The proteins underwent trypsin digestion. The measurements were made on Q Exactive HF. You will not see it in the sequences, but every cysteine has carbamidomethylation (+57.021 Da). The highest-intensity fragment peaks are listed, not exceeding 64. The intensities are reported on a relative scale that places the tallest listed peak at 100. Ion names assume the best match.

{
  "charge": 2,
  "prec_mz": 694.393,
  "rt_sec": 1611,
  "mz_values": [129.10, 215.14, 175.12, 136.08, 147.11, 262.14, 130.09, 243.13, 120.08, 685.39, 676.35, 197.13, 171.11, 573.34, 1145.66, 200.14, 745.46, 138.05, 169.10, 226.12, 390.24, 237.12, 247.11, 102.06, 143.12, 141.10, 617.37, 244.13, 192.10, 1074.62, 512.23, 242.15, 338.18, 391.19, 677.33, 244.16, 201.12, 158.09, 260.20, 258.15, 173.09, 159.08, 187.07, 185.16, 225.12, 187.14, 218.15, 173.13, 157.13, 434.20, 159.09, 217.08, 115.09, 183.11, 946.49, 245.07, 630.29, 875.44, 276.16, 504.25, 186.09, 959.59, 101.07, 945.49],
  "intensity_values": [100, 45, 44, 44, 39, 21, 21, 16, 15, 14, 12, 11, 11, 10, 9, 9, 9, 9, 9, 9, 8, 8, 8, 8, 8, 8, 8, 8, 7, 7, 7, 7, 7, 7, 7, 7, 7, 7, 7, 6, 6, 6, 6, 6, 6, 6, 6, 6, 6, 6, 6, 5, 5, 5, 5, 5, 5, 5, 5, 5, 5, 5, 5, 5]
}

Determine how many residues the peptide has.
Peptide length = 12 residues.

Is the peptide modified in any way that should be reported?
Reportable modification: yes; deamidation on N4.

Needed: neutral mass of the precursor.
1386.771 Da, calculated as (m/z − 1.00728) × 2.

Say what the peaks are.
147.11 y1+ +K, 262.14 y2+ +D, 390.24 y3+ +K, 617.37 y5+ +NI, 745.46 y6+ +K, 959.59 y8+ +TI, 1074.62 y9+ +N(deam), 1145.66 y10+ +A, 573.34 y10++, 243.13 b2+ +EL, 129.10 y1-H2O+, 130.09 y1-NH3+, 244.13 y2-H2O+, 225.12 b2-H2O+, 512.23 b5-H2O+, 102.06 a1+, 215.14 a2+, 685.39 prec-H2O++

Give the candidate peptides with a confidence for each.
ELAN(deam)TIKNIKDK 99%